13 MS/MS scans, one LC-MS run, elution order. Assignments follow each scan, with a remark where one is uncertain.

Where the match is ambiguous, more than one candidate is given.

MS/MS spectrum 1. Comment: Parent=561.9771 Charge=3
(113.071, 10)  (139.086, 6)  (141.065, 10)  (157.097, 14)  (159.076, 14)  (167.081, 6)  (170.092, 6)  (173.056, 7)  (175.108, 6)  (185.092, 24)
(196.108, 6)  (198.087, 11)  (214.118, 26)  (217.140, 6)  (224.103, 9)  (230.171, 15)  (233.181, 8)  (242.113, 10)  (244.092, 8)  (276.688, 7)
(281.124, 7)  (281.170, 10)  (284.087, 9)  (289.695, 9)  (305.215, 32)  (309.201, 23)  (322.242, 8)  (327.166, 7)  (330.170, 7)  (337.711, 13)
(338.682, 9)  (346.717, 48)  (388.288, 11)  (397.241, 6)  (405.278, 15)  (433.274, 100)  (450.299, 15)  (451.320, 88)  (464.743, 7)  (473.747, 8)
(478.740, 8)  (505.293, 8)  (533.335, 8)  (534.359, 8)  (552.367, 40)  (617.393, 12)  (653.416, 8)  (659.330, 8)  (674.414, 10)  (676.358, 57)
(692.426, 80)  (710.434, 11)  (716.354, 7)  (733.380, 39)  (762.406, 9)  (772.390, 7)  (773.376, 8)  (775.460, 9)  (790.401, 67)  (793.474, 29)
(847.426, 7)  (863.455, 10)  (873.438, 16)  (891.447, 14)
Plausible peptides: unidentified

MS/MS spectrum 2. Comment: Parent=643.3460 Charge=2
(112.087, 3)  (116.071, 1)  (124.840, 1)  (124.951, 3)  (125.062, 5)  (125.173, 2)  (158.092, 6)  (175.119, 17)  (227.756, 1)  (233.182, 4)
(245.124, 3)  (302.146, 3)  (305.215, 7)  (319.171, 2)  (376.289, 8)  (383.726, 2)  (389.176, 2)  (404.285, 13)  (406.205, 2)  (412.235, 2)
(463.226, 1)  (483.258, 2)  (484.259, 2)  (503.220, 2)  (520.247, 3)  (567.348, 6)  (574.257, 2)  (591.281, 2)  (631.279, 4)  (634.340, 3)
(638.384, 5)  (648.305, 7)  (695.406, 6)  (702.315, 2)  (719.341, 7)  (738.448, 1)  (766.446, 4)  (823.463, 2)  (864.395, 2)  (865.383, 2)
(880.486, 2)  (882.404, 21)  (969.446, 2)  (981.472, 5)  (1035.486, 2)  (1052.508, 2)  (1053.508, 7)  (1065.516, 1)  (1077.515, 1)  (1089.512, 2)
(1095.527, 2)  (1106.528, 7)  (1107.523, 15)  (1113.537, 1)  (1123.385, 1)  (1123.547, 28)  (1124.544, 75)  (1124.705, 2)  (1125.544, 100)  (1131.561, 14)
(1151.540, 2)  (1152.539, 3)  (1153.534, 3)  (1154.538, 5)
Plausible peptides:
#1 [+304.2071]-VYAGAGGSGSR (99%)
Mods: a TMTpro tag on the N-terminus | Theoretical neutral mass: 1284.6747 Da | Explained intensity: 33% | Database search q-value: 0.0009 | Order taken from the database: G9-S10
Assigned peaks: 112.087 imm R-NH3, 158.092 y1-NH3, 175.119 y1, 245.124 y2-NH3, 302.146 y3-NH3, 305.215 cleaved tag, 319.171 y3, 376.289 a1, 389.176 y4-NH3, 404.285 b1, 406.205 y4, 463.226 y5, 503.220 y6-NH3, 520.247 y6, 567.348 b2, 574.257 y7-NH3, 591.281 y7, 631.279 y8-NH3, 634.340 parent-H2O²⁺, 638.384 b3, 648.305 y8, 695.406 b4, 702.315 y9-NH3, 719.341 y9, 738.448 a5, 766.446 b5, 823.463 b6, 864.395 y10-H2O, 865.383 y10-NH3, 880.486 b7, 882.404 y10

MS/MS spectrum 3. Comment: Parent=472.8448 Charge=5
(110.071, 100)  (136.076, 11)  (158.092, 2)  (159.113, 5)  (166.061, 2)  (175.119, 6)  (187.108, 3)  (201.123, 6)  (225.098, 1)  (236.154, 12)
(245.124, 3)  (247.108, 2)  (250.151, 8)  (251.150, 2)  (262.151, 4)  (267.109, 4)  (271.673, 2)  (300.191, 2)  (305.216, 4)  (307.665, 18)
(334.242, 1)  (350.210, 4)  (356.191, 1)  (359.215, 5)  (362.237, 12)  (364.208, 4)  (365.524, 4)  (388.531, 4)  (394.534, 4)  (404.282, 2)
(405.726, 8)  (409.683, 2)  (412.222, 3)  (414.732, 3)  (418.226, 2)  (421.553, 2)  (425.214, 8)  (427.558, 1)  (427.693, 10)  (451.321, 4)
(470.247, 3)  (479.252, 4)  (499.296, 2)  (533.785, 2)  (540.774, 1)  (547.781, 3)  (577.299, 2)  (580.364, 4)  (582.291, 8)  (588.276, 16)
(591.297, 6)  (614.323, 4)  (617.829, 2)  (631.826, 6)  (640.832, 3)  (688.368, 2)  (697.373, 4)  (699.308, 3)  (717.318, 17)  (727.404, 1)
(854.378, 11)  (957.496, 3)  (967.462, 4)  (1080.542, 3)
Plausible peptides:
#1 [+304.2071]-GHDITEHSVLIHEYYSR (99%)
Mods: a TMTpro tag on the N-terminus | Theoretical neutral mass: 2359.1881 Da | Explained intensity: 84% | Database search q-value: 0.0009 | Order taken from the database: none
Assigned peaks: 110.071 imm H, 136.076 imm Y, 158.092 y1-NH3, 159.113 internal SV-CO, 175.119 y1, 187.108 internal SV, 225.098 internal HS, 245.124 y2-NH3, 250.151 b2²⁺, 251.150 internal IH, 262.151 y2, 267.109 internal EH, 300.191 internal SVL, 305.216 cleaved tag, 307.665 b3²⁺, 334.242 a1, 362.237 b1, 364.208 b4²⁺, 365.524 b7³⁺, 394.534 b8³⁺, 405.726 b5-H2O²⁺, 414.732 b5²⁺, 425.214 y3, 427.558 b9³⁺, 427.693 y6²⁺, 470.247 b6-H2O²⁺, 479.252 b6²⁺, 499.296 b2, 540.774 y8²⁺, 547.781 b7²⁺, 582.291 b8-H2O²⁺, 588.276 y4, 591.297 b8²⁺, 614.323 b3, 631.826 b9-H2O²⁺, 640.832 b9²⁺, 688.368 b10-H2O²⁺, 697.373 b10²⁺, 699.308 y5-H2O, 717.318 y5, 727.404 b4, 854.378 y6, 957.496 b6, 967.462 y7, 1080.542 y8

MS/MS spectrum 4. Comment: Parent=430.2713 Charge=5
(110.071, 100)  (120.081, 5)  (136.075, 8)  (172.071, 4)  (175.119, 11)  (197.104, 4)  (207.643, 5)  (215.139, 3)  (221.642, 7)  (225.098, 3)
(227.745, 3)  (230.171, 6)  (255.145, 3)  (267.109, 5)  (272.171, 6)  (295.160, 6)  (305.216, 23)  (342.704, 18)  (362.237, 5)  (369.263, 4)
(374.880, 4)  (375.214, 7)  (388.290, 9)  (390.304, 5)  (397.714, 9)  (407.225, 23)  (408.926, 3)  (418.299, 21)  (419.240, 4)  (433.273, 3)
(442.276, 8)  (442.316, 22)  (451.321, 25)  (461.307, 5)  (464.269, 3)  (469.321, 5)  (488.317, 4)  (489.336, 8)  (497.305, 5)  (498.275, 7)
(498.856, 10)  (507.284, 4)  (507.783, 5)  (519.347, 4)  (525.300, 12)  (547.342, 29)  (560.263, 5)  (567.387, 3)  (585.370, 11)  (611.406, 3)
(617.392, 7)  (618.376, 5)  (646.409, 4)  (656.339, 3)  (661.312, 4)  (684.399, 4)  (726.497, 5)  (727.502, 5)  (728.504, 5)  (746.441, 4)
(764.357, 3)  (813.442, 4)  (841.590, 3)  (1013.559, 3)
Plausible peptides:
#1 [+304.2071]-LEHEISHLK[+304.2071]K[+304.2071] isolated at M+1 (99%)
Mods: a TMTpro tag on the N-terminus, a TMTpro tag on K9 and a TMTpro tag on K10 | Theoretical neutral mass: 2145.3092 Da | Explained intensity: 59% | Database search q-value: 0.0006 | Order taken from the database: I5-S6
Assigned peaks: 110.071 imm H, 197.104 internal SH-CO, 225.098 internal SH, 267.109 internal EH, 305.216 cleaved tag, 342.704 b3²⁺, 390.304 a1, 407.225 b4²⁺, 418.299 b1, 442.316 y2²⁺, 451.321 y1, 488.317 y7³⁺, 498.275 b6-H2O²⁺, 498.856 y3²⁺, 507.284 b6²⁺, 507.783 b6²⁺ iso1, 519.347 a2, 547.342 b2, 567.387 y4²⁺, 684.399 b3, 813.442 b4, 1013.559 b6

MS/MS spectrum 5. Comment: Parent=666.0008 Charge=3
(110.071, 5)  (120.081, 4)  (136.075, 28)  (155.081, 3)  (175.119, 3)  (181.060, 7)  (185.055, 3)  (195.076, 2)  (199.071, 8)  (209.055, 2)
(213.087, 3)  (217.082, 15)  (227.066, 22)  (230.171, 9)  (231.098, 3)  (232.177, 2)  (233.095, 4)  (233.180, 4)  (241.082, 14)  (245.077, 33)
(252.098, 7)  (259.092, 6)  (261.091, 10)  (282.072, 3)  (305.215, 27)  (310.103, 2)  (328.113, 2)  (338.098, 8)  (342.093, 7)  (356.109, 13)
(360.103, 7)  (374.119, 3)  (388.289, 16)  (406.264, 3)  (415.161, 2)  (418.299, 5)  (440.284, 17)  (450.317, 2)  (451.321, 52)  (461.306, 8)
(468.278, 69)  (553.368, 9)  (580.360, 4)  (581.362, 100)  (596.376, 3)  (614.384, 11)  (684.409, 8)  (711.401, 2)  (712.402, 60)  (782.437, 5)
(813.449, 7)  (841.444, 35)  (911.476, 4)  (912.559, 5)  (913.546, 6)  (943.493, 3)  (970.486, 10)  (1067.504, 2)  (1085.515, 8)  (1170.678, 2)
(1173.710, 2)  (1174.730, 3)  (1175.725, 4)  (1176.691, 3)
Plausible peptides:
#1 [+304.2071]-YLMEEDED[-18.0106]AYK[+304.2071] (80%)
#2 [+304.2071]-YLMEEDE[-18.0106]DAYK[+304.2071] (5%)
Assigned peaks (first sequence): 136.075 imm Y, 199.071 internal ED[-18.0106]-CO, 209.055 internal ED[-18.0106]-H2O, 217.082 internal ED-CO, 227.066 internal ED[-18.0106], 231.098 internal EE-CO, 233.095 internal ME-CO, 241.082 internal EE-H2O, 245.077 internal ED, 259.092 internal EE, 261.091 internal ME, 305.215 cleaved tag, 342.093 internal DED[-18.0106], 356.109 internal EED-H2O, 374.119 internal EED, 440.284 a1, 451.321 y1, 468.278 b1, 553.368 a2, 581.362 b2, 596.376 y2-H2O, 614.384 y2, 684.409 a3, 712.402 b3, 782.437 y4, 813.449 a4, 841.444 b4, 911.476 y5, 970.486 b5, 1067.504 b6-H2O, 1085.515 b6

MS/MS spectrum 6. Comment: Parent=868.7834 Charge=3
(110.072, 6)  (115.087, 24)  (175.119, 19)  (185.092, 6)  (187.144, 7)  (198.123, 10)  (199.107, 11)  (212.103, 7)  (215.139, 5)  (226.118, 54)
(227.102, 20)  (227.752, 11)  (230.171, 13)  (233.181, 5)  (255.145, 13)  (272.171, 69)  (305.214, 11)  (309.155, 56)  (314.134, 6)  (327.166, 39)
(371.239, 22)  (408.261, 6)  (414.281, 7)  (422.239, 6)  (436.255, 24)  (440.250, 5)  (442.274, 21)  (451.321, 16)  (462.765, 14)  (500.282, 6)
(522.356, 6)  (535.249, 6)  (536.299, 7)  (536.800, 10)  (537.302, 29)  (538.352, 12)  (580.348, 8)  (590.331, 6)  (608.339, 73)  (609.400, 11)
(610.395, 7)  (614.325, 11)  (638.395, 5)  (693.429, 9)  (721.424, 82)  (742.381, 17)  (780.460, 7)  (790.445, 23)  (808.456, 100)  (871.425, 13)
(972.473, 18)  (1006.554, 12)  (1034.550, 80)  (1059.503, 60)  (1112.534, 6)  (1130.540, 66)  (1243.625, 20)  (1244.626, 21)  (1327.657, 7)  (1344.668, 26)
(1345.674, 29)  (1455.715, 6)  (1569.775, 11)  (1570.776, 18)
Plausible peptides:
#1 [+304.2071]-MTAISPEPQTLASTEQNEVPR isolated at M+1 (99%)
Mods: a TMTpro tag on the N-terminus | Theoretical neutral mass: 2602.3233 Da | Explained intensity: 86% | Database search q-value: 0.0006 | Order taken from the database: P6-E7, P8-Q9
Assigned peaks: 175.119 y1, 185.092 internal SP, 187.144 internal TL-CO, 198.123 internal PQ-CO, 199.107 internal PE-CO, 215.139 internal TL, 226.118 internal PQ, 227.102 internal PE, 255.145 y2-NH3, 272.171 y2, 305.214 cleaved tag, 309.155 internal PQT-H2O, 314.134 internal SPE, 327.166 internal PQT, 371.239 y3, 408.261 a1, 436.255 b1, 440.250 internal PQTL, 500.282 y4, 537.302 b2, 580.348 a3, 590.331 b3-H2O, 608.339 b3, 614.325 y5, 693.429 a4, 721.424 b4, 742.381 y6, 780.460 a5, 790.445 b5-H2O, 808.456 b5, 871.425 y7, 972.473 y8, 1006.554 a7, 1034.550 b7, 1059.503 y9, 1112.534 y10-H2O, 1130.540 y10, 1243.625 y11, 1244.626 y11 iso1, 1327.657 y12-NH3, 1344.668 y12, 1345.674 y12 iso1, 1455.715 y13-NH3, 1569.775 y14, 1570.776 y14 iso1

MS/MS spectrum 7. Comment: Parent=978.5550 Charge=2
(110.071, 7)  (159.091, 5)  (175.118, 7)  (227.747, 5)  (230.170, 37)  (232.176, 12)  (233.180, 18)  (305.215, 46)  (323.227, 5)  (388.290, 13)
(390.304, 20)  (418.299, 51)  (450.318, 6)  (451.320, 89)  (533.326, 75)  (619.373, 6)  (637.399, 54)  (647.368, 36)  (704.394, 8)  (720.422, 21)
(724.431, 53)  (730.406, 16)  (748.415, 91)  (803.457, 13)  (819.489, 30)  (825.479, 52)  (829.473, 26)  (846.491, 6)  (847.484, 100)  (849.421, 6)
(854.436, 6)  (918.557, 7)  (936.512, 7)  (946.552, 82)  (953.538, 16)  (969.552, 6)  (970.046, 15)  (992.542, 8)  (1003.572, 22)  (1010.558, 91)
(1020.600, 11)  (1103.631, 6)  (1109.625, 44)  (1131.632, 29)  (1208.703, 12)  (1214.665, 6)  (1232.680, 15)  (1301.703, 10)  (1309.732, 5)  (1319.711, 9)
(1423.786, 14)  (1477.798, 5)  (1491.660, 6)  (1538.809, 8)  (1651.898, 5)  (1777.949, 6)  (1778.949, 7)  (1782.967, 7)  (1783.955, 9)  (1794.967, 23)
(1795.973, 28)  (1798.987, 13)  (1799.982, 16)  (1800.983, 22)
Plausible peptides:
#1 [+304.2071]-LDNTVVGQTSWK[+304.2071] (99%)
Mods: a TMTpro tag on the N-terminus and a TMTpro tag on K12 | Theoretical neutral mass: 1955.0973 Da | Explained intensity: 80% | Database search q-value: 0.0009 | Order taken from the database: none
Assigned peaks: 159.091 imm W, 305.215 cleaved tag, 390.304 a1, 418.299 b1, 451.320 y1, 533.326 b2, 619.373 a3, 637.399 y2, 647.368 b3, 720.422 a4, 724.431 y3, 730.406 b4-H2O, 748.415 b4, 819.489 a5, 825.479 y4, 829.473 b5-H2O, 847.484 b5, 918.557 a6, 936.512 y5-NH3, 946.552 b6, 953.538 y5, 969.552 parent-H2O²⁺, 970.046 parent-NH3²⁺, 992.542 y6-H2O, 1003.572 b7, 1010.558 y6, 1103.631 a8, 1109.625 y7, 1131.632 b8, 1208.703 y8, 1214.665 b9-H2O, 1232.680 b9, 1301.703 b10-H2O, 1309.732 y9, 1319.711 b10, 1423.786 y10, 1538.809 y11

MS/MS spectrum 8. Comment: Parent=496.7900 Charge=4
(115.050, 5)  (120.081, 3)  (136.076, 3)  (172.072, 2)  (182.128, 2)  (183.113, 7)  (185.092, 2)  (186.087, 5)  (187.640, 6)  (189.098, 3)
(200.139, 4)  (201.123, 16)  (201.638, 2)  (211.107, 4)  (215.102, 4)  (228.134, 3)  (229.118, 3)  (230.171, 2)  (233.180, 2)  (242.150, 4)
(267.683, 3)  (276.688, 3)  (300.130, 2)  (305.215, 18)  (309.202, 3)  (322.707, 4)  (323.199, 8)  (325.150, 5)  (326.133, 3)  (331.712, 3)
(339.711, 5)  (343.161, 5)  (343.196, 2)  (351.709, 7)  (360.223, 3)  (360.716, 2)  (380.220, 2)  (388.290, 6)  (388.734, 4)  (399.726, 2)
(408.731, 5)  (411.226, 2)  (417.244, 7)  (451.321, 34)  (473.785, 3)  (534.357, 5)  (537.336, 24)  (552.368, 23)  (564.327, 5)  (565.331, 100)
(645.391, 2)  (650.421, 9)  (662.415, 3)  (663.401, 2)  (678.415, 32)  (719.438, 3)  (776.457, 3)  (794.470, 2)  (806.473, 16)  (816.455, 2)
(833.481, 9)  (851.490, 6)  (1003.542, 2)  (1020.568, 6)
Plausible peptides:
#1 [+304.2071]-PYIQVDIGGGQTK[+304.2071] (99%)
Mods: a TMTpro tag on the N-terminus and a TMTpro tag on K13 | Theoretical neutral mass: 1983.1286 Da | Explained intensity: 80% | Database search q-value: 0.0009 | Order taken from the database: P1-Y2, V5-D6, G9-Q11
Assigned peaks: 115.050 internal GG, 136.076 imm Y, 172.072 internal GGG, 186.087 internal GQ, 200.139 internal QV-CO, 201.123 internal DI-CO, 215.102 internal VD, 228.134 internal QV, 229.118 internal DI, 242.150 internal IQ, 267.683 y2-H2O²⁺, 276.688 y2²⁺, 300.130 internal GGGQ, 305.215 cleaved tag, 331.712 y3-H2O²⁺, 343.161 internal QVD, 360.223 y4-H2O²⁺, 360.716 y4-NH3²⁺, 388.734 y5-H2O²⁺, 417.244 y6-H2O²⁺, 451.321 y1, 473.785 y7-H2O²⁺, 534.357 y2-H2O, 537.336 a2, 552.368 y2, 565.331 b2, 650.421 a3, 662.415 y3-H2O, 663.401 y3-NH3, 678.415 b3, 719.438 y4-H2O, 776.457 y5-H2O, 794.470 y5, 806.473 b4, 833.481 y6-H2O, 851.490 y6, 1003.542 b6-NH3, 1020.568 b6

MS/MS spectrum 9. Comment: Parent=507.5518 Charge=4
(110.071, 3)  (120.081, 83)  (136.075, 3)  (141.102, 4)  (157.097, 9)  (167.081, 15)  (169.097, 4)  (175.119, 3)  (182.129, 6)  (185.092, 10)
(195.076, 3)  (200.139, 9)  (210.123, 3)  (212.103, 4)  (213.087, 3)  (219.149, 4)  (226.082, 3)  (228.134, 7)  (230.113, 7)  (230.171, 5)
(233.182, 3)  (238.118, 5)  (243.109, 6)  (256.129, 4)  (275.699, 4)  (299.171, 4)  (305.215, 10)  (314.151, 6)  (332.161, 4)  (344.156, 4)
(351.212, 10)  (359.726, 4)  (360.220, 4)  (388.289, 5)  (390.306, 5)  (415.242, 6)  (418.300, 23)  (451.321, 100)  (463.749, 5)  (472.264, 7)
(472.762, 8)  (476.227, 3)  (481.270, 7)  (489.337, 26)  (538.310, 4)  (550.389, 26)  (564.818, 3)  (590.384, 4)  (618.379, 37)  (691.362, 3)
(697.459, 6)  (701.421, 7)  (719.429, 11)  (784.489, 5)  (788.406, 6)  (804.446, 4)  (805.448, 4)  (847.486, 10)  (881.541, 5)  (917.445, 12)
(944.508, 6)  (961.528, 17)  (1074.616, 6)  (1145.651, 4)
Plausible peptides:
#1 [+304.2071]-LAETQNIAPSFVK[+304.2071] isolated at M+1 (99%)
Mods: a TMTpro tag on the N-terminus and a TMTpro tag on K13 | Theoretical neutral mass: 2025.1756 Da | Explained intensity: 79% | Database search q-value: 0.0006 | Order taken from the database: none
Assigned peaks: 120.081 imm F, 141.102 internal AP-CO, 157.097 internal PS-CO, 167.081 internal PS-H2O, 169.097 internal AP, 185.092 internal PS, 200.139 internal NI-CO, 212.103 internal TQ-H2O, 228.134 internal NI, 230.113 internal TQ, 238.118 internal APS-H2O, 243.109 internal QN, 256.129 internal APS, 275.699 y2²⁺, 299.171 internal NIA, 305.215 cleaved tag, 314.151 internal PSF-H2O, 332.161 internal PSF, 344.156 internal TQN, 390.306 a1, 418.300 b1, 451.321 y1, 489.337 b2, 550.389 y2, 590.384 a3, 618.379 b3, 697.459 y3, 701.421 b4-H2O, 719.429 b4, 784.489 y4, 847.486 b5, 881.541 y5, 944.508 b6-NH3, 961.528 b6, 1074.616 b7, 1145.651 b8

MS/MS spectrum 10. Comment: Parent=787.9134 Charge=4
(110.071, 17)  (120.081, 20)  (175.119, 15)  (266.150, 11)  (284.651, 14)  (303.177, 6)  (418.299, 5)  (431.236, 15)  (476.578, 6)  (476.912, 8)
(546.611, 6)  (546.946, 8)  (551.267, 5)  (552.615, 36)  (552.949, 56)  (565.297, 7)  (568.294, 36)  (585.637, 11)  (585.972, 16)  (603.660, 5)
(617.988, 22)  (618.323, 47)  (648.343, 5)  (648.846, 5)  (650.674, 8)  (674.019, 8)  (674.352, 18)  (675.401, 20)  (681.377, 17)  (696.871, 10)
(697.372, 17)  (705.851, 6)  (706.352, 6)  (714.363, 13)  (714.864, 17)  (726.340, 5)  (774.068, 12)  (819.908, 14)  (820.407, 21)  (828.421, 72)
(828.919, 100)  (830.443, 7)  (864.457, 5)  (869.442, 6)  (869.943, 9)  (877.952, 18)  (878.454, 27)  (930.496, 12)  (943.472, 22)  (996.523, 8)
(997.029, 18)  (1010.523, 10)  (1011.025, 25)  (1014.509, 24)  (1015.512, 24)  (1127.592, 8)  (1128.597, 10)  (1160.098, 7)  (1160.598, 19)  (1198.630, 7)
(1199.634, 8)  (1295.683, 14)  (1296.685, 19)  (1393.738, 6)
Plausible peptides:
#1 [+304.2071]-ERPQDRPEDLDVPPALADFIHQQR isolated at M+2 (99%)
Mods: a TMTpro tag on the N-terminus | Theoretical neutral mass: 3145.6229 Da | Explained intensity: 89% | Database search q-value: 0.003 | Order taken from the database: E1-D5, R6-D9, L10-D11
Assigned peaks: 110.071 imm H, 120.081 imm F, 175.119 y1, 266.150 internal PPA, 284.651 y4²⁺, 303.177 y2, 431.236 y3, 476.578 b9³⁺, 476.912 b9³⁺ iso1, 551.267 y4-NH3, 552.615 b11³⁺, 552.949 b11³⁺ iso1, 565.297 internal PPALAD, 568.294 y4, 585.637 b12³⁺, 585.972 b12³⁺ iso1, 617.988 b13³⁺, 618.323 b13³⁺ iso1, 648.343 y11²⁺, 648.846 y11²⁺ iso1, 674.019 b15³⁺, 674.352 b15³⁺ iso1, 681.377 y5, 696.871 y12²⁺, 697.372 y12²⁺ iso1, 705.851 b9-NH3²⁺, 706.352 b9-NH3²⁺ iso1, 714.363 b9²⁺, 714.864 b9²⁺ iso1, 819.908 b11-NH3²⁺, 820.407 b11-NH3²⁺ iso1, 828.421 b11²⁺, 828.919 b11²⁺ iso1, 869.442 b12-NH3²⁺, 869.943 b12-NH3²⁺ iso1, 877.952 b12²⁺, 878.454 b12²⁺ iso1, 930.496 b5, 943.472 y7, 1010.523 b15²⁺, 1011.025 b15²⁺ iso1, 1014.509 y8, 1015.512 y8 iso1, 1127.592 y9, 1128.597 y9 iso1, 1160.098 b18²⁺, 1160.598 b18²⁺ iso1, 1198.630 y10, 1199.634 y10 iso1, 1295.683 y11, 1296.685 y11 iso1

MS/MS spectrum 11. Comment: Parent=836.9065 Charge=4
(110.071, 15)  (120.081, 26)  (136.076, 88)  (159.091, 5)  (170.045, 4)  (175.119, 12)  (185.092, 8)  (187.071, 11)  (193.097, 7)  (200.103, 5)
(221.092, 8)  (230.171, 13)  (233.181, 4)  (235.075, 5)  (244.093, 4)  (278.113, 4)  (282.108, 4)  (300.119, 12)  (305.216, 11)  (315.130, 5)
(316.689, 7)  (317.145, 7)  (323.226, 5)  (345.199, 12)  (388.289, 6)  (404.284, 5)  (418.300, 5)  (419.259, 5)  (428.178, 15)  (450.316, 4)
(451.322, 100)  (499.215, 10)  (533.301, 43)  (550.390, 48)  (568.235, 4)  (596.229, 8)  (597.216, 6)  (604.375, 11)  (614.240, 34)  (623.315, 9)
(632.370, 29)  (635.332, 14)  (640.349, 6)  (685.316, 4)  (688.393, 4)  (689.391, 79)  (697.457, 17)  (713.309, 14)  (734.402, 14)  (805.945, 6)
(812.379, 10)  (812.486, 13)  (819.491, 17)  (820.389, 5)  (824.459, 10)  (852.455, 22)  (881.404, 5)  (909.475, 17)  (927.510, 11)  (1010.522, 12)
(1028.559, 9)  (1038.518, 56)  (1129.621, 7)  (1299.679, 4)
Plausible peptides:
#1 [+304.2071]-GGNVGYGEPSDQADVVMSM[+15.9949]TTDDFVK[+304.2071] isolated at M+1 (50%)
#2 [+304.2071]-GGNVGYGEPSDQADVVM[+15.9949]SMTTDDFVK[+304.2071] isolated at M+1 (45%)
Assigned peaks (first sequence): 120.081 imm F, 136.076 imm Y, 185.092 internal PS, 187.071 internal GE, 193.097 internal GY-CO, 200.103 internal QA, 221.092 internal GY, 235.075 internal SM[+15.9949], 244.093 internal DQ, 278.113 internal GYG, 282.108 internal PSD-H2O, 300.119 internal PSD, 305.216 cleaved tag, 315.130 internal DQA, 419.259 b2, 428.178 internal PSDQ, 451.322 y1, 499.215 internal PSDQA, 533.301 b3, 550.390 y2, 604.375 a4, 614.240 internal PSDQAD, 632.370 b4, 689.391 b5, 697.457 y3, 812.486 y4, 824.459 a6, 852.455 b6, 909.475 b7, 927.510 y5, 1010.522 a8, 1028.559 y6, 1038.518 b8, 1299.679 y9-CH4SO

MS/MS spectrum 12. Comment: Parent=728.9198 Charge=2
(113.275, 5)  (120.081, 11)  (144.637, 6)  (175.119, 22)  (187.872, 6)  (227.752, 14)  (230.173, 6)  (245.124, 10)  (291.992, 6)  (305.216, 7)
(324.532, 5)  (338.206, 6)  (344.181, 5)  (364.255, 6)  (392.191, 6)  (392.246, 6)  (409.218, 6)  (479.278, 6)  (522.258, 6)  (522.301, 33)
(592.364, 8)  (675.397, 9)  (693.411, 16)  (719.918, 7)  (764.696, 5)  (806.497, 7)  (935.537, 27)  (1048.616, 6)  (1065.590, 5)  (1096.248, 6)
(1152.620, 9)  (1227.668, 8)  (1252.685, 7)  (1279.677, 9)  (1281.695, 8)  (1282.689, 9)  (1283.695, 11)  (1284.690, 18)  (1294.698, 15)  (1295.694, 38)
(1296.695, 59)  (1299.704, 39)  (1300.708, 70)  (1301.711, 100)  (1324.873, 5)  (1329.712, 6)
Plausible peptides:
#1 [+304.2071]-SSLTLELFSR (99%)
Mods: a TMTpro tag on the N-terminus | Theoretical neutral mass: 1455.8258 Da | Explained intensity: 30% | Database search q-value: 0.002 | Order taken from the database: F8-S9
Assigned peaks: 120.081 imm F, 175.119 y1, 245.124 y2-NH3, 305.216 cleaved tag, 344.181 internal TLE, 364.255 a1, 392.191 y3-NH3, 392.246 b1, 409.218 y3, 479.278 b2, 522.301 y4, 592.364 b3, 675.397 b4-H2O, 693.411 b4, 719.918 parent-H2O²⁺, 806.497 b5, 935.537 b6, 1048.616 b7, 1065.590 y9

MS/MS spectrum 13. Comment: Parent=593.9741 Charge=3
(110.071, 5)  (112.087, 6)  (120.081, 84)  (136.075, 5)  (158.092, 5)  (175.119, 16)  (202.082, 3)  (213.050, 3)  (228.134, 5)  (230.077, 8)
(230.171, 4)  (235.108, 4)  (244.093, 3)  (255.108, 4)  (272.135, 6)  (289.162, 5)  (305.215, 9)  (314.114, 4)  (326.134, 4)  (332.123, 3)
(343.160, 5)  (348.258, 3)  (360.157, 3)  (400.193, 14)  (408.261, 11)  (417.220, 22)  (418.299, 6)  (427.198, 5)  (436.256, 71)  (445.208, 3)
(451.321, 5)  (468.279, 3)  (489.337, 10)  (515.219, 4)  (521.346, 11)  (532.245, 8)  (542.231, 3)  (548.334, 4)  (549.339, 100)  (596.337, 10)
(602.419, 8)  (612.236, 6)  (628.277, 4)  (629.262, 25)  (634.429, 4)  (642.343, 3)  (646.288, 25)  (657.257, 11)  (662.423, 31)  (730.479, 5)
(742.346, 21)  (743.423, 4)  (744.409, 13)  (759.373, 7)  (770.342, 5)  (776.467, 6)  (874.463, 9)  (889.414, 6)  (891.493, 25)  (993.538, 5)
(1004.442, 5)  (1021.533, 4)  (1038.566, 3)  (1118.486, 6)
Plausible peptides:
#1 [+304.2071]-MLLNDFLN[-17.0265]DQNR (55%)
Assigned peaks: 112.087 imm R-NH3, 120.081 imm F, 158.092 y1-NH3, 175.119 y1, 202.082 internal ND-CO, 213.050 internal N[-17.0265]D, 228.134 internal LN, 230.077 internal ND, 244.093 internal DQ, 272.135 y2-NH3, 289.162 y2, 305.215 cleaved tag, 326.134 internal LN[-17.0265]D, 343.160 internal LND, 400.193 y3-NH3, 408.261 a1, 417.220 y3, 436.256 b1, 445.208 y7²⁺, 515.219 y4-NH3, 521.346 a2, 532.245 y4, 549.339 b2, 612.236 y5-NH3, 629.262 y5, 634.429 a3, 662.423 b3, 742.346 y6, 776.467 b4, 874.463 b5-NH3, 889.414 y7, 891.493 b5, 1004.442 y8, 1021.533 b6-NH3, 1038.566 b6, 1118.486 y9

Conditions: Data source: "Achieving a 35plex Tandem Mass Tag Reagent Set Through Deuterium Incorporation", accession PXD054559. The sample is from Homo sapiens. Cell lysis in 8 M urea/EPPS, reduction (TCEP), alkylation (iodoacetamide), chloroform-methanol precipitation, Lys-C/trypsin digestion, TMTpro/TMTproD labelling with bridge channel, pooling, Sep-Pak desalting; Orbitrap Exploris 480 / Eclipse LC-MS/MS. Recorded for this sample: material: cells. The protease here was trypsin. Fragmentation = HCD.